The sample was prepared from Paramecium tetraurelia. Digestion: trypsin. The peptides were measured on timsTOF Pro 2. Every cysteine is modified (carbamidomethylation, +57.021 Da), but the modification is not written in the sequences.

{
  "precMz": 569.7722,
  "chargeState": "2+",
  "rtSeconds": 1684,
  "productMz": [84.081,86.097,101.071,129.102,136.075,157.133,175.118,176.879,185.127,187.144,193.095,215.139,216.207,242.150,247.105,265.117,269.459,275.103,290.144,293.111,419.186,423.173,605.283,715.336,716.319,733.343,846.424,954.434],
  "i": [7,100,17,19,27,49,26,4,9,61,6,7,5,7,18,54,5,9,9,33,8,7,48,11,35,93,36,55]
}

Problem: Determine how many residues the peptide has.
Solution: 9 amino acid residues.

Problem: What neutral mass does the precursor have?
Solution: Applying (m/z − 1.00728) × 2 yields 1137.530 Da.

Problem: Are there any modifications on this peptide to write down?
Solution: No, none to report.

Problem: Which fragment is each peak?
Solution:
- 175.118: y1 +R
- 290.144: y2 +D
- 419.186: y3 +E
- 605.283: y5 +SV
- 733.343: y6 +Q
- 846.424: y7 +I
- 293.111: b2 +EY
- 715.336: y6-H2O
- 716.319: y6-NH3
- 275.103: b2-H2O
- 265.117: a2
- 242.150: internal-IQ
- 86.097: Imm-L/I
- 101.071: Imm-Q
- 136.075: Imm-Y

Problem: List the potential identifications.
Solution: {"EYIQSVEDR": "99%"}

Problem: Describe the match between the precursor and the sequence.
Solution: Theory gives m/z 569.7724; the error is then -0.3 ppm.

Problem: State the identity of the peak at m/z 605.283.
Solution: At m/z 605.283 the ion is y5, which denotes the last 5 residues (SVEDR), charge 1+.

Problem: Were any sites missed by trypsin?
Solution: None present.

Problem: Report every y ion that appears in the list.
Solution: y1, y2, y3, y5, y6 and y7.